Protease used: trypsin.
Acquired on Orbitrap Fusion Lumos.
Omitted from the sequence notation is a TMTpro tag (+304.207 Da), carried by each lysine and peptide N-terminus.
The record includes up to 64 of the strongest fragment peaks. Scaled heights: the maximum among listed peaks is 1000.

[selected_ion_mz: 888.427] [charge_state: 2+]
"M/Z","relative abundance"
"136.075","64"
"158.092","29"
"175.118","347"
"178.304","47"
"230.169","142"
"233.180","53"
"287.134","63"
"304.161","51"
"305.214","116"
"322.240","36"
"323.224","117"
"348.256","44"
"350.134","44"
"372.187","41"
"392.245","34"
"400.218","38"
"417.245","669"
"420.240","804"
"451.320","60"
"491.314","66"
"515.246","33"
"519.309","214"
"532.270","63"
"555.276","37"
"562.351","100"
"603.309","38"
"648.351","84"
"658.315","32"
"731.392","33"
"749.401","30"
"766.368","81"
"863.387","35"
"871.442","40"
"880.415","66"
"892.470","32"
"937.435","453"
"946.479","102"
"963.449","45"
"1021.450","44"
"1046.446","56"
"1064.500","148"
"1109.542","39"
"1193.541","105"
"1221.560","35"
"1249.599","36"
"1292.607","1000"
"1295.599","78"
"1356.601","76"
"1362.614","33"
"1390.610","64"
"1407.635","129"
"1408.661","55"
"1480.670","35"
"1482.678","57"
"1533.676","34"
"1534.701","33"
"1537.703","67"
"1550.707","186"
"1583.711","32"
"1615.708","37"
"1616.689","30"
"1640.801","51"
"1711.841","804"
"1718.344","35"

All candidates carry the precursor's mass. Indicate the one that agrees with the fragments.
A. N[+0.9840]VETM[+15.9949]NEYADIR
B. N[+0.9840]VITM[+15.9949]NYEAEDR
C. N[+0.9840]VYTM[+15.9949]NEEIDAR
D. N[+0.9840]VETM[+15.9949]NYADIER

The answer is D.

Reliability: 99%
Ion assignments:
136.075: imm(Y)
158.092: y(1)-NH3
175.118: y(1)
287.134: y(2)-NH3
304.161: y(2)
305.214: cleaved tag
350.134: int. YAD
392.245: a(1)
400.218: y(3)-NH3
417.245: y(3)
420.240: b(1)
491.314: a(2)
515.246: y(4)-NH3
519.309: b(2)
532.270: y(4)
603.309: y(5)
648.351: b(3)
731.392: b(4)-H2O
749.401: b(4)
766.368: y(6)
863.387: y(7)-NH3
880.415: y(7)
946.479: b(6)-CH4SO
963.449: y(8)-CH4SO
1064.500: y(9)-CH4SO
1109.542: b(7)-CH4SO
1193.541: y(10)-CH4SO
1292.607: y(11)-CH4SO
1295.599: b(9)-CH4SO
1356.601: y(11)
1583.711: b(11)-H2O